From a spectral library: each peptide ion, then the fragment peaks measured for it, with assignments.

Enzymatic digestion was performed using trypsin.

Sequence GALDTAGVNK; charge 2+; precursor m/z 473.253
<pre>
86.099	19% = L/I immonium;
86.115	1%;
101.073	6%;
129.067	8% = b2;
129.100	3%;
130.084	1% = y1-17;
147.113	2% = y1;
157.133	1% = AL-28 internal;
173.094	1% = TA internal;
183.113	3%;
185.091	3%;
185.128	1% = AL internal;
195.081	1%;
197.130	3%;
199.073	2%;
201.124	3% = LD-28 internal;
209.091	3%;
213.085	2%;
214.156	3% = a3;
217.080	3%;
226.117	6%;
228.134	1% = AGV internal;
229.118	10% = LD internal;
230.115	4% = TAG internal;
237.135	1%;
242.149	11% = b3;
243.146	3% = y2-18;
244.095	1%;
244.129	7% = y2-17;
261.156	22% = y2;
262.137	6%;
262.148	2%;
270.108	2%;
271.137	2%;
299.138	1%;
301.187	3%;
311.170	1%;
312.153	1%;
325.187	1%;
327.130	3%;
330.165	2% = LDT internal;
333.207	1%;
343.157	2%;
345.142	8% = DTAG internal;
357.180	7% = b4;
360.224	3% = y3;
375.223	2%;
382.201	1%;
382.219	1%;
383.196	1%;
398.203	2%;
416.182	1%;
417.244	24% = y4;
426.196	3%;
440.218	2% = b5-18;
443.233	1%;
444.211	4%;
458.227	5% = b5;
488.269	14%;
488.286	22% = y5;
511.259	2% = b6-18;
524.223	1%;
529.263	3% = b6;
532.738	1%;
557.298	1%;
568.280	1% = b7-18;
571.308	2%;
571.331	3% = y6-18;
589.331	60% = y6;
667.337	1% = b8-18;
668.350	1%;
685.365	1% = b8;
686.351	19% = y7-18;
687.369	2%;
704.356	100% = y7;
705.348	13%;
709.342	2%;
799.425	4%;
799.432	13% = y8-18;
799.456	3%;
800.412	1% = y8-17;
817.399	3%;
817.445	42% = y8;
817.476	5%;
818.423	4%;
825.397	1%;
831.431	2%;
846.394	2%;
910.469	1%;
927.489	8%;
928.520	1%;
936.418	2%;
945.432	2%;
945.500	8% = precursor;
954.442	1%;
1001.469	2%;
1065.488	2%;
1066.458	2%;
1259.538	2%;
1401.618	3%
</pre>
How sure: 99%

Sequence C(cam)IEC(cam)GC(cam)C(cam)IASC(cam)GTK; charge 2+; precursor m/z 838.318
<pre>
116.024	6%;
133.049	13%;
147.085	6%;
147.121	7%;
161.047	6%;
196.080	6%;
201.111	16%;
218.068	6%;
229.111	15%;
235.093	6%;
246.135	100%;
248.079	7%;
272.085	15%;
274.132	18%;
301.113	6%;
305.190	14%;
319.105	10% = ASC(cam) internal;
329.095	12%;
333.170	6%;
343.158	6%;
346.119	6%;
356.114	6%;
378.093	9%;
378.125	6%;
398.118	6%;
403.162	10% = b3;
403.187	7%;
447.211	7%;
461.145	7%;
465.207	19% = y4;
465.226	16%;
489.127	9%;
532.214	6%;
552.224	12%;
552.254	13% = y5;
552.272	12%;
558.165	6%;
563.190	5% = b4;
605.281	9% = y6-18;
620.227	5% = b5;
623.258	7%;
623.290	23% = y6;
694.250	3%;
718.340	3%;
736.354	4% = y7;
752.286	5%;
762.246	3% = b6-18;
896.374	12%;
1056.406	6% = y9;
1095.384	3%;
1113.403	10%;
1113.468	4% = y10;
1255.454	4% = y11-18;
1273.419	7%;
1273.512	10%;
1373.484	3%;
1402.444	4%;
1402.523	9% = y12
</pre>
How sure: 99%